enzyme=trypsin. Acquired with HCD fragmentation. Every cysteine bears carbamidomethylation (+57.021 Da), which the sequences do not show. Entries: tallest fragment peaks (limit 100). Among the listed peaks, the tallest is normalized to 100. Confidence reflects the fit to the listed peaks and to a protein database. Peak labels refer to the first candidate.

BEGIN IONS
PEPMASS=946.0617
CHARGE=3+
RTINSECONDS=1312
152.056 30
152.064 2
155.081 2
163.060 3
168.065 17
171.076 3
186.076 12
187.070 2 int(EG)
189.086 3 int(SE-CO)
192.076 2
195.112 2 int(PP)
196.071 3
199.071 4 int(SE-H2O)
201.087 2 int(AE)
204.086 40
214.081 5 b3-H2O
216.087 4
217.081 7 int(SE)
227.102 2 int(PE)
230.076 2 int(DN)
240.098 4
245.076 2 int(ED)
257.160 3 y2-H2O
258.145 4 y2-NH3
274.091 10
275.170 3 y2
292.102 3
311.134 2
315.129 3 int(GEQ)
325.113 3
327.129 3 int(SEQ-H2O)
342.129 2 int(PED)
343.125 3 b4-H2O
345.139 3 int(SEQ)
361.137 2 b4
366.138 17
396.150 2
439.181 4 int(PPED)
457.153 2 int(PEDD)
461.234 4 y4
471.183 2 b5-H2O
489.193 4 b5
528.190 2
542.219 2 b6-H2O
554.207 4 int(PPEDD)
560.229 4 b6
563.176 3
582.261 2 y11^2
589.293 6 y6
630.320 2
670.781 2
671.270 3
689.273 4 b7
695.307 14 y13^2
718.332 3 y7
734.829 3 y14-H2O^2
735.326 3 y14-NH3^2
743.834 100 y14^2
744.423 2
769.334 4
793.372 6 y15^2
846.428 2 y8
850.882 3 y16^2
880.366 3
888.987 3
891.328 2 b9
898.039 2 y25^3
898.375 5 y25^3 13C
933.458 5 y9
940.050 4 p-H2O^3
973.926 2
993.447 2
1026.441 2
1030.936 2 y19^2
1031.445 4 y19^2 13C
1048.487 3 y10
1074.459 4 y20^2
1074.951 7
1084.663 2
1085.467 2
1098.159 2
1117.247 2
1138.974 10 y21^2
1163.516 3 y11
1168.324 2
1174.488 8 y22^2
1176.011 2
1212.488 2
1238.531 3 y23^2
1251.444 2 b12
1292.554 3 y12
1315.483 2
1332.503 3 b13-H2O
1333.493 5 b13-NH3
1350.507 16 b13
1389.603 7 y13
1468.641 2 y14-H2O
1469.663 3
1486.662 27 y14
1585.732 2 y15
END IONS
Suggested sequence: GSSEQAESDNMDVPPEDDSKEGAGEQK
ID confidence: 99%
Elemental formula: C111H174N32O53S | Mass error: +0.3 ppm | Explained intensity: 62% | Bond coverage: 20 of 26 | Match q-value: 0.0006 | Precursor neutral mass: 2835.163 Da